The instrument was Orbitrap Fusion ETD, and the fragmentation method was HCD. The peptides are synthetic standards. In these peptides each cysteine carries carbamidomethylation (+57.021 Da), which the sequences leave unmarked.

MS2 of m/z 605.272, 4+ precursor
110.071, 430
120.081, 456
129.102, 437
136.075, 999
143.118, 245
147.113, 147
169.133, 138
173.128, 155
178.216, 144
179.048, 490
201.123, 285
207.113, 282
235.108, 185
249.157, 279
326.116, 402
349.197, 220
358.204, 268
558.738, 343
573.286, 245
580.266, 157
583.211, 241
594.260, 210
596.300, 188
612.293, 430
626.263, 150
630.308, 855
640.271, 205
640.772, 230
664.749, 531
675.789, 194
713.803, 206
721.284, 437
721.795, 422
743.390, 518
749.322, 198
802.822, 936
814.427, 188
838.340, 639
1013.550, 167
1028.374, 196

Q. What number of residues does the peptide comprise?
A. Peptide length = 19 residues.

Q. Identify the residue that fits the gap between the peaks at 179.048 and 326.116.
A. It works out to 147.068, which fits phenylalanine (F) (residue mass 147.068).

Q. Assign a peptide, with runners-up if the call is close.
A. GLKDESLAYIYHCQNHYFC, probability 0.99

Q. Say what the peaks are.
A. immonium H 110.071 | immonium F 120.081 | immonium Y 136.075 | a2 143.118 | SL-CO internal 173.128 | y1 179.048 | SL internal 201.123 | AY-CO internal 207.113 | AY internal 235.108 | y2 326.116 | y8 2+ 583.211 | b6-H2O 612.293 | b6 630.308 | y9 2+ 664.749 | y10 2+ 721.284 | y10 2+ 13C 721.795 | b7 743.390 | y11 2+ 802.822 | b8 814.427 | y12 2+ 838.340 | y7 1028.374

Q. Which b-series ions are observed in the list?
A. b6, b7 and b8.

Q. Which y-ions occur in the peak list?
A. y1, y2, y7, y8, y9, y10, y11 and y12.

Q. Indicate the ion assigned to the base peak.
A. m/z 136.075, ion immonium Y, the immonium ion of tyrosine.